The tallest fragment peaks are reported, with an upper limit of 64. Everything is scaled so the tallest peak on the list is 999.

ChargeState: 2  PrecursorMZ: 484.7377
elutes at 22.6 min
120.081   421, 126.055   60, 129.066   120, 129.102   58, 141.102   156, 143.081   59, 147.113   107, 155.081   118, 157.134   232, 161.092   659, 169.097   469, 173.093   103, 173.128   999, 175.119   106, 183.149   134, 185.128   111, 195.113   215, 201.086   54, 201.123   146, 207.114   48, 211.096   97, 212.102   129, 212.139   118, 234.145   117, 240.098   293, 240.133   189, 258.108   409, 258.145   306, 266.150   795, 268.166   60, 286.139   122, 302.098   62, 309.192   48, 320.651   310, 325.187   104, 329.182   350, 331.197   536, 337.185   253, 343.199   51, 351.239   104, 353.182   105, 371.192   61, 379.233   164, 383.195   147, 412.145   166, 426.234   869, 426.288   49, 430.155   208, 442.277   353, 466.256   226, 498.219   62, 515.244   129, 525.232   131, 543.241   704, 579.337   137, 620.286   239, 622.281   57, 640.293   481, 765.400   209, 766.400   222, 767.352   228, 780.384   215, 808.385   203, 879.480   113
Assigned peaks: 161.092 is y2; 329.182 is y4; 426.234 is y5; 286.139 is b3; 543.241 is b6; 640.293 is b7; 808.385 is b9; 143.081 is y2-H2O; 525.232 is b6-H2O; 622.281 is b7-H2O; 258.145 is a3; 515.244 is a6; 780.384 is a9; 240.098 is internal-EGA-H2O; 240.133 is internal-PAA; 258.108 is internal-EGA; 266.150 is internal-APP; 302.098 is internal-GDE; 337.185 is internal-APPA
ID: IGDEGAPPAAA, probability 60%
Observed mass: 967.461 Da

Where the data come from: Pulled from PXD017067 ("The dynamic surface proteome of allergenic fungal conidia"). Recorded for this sample: material: resting conidia. The protease here was trypsin. The mass spectrometer was Q Exactive.